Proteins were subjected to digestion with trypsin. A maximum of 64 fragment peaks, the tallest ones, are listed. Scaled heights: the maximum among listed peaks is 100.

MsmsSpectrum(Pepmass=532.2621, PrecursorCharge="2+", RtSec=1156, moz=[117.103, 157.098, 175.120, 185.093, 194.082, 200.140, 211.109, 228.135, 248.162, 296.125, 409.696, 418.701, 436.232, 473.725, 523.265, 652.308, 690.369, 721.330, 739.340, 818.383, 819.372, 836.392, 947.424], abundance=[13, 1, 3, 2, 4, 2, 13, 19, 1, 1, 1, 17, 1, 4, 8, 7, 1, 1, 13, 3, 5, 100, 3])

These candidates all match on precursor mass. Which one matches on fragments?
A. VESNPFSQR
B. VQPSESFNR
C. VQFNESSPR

Answer B: VQPSESFNR. In terms of matched b and y ions, the counts are 1 for A, 8 for B and 4 for C.

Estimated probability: 99%
Peak identities: int. PS-CO at 157.098; y1 at 175.120; int. PS at 185.093; a2 at 200.140; b2-NH3 at 211.109; b2 at 228.135; y7-H2O²⁺ at 409.696; y7²⁺ at 418.701; y3 at 436.232; y8-H2O²⁺ at 473.725; y4 at 523.265; y5 at 652.308; y6-H2O at 721.330; y6 at 739.340; y7-H2O at 818.383; y7-NH3 at 819.372; y7 at 836.392; y8-NH3 at 947.424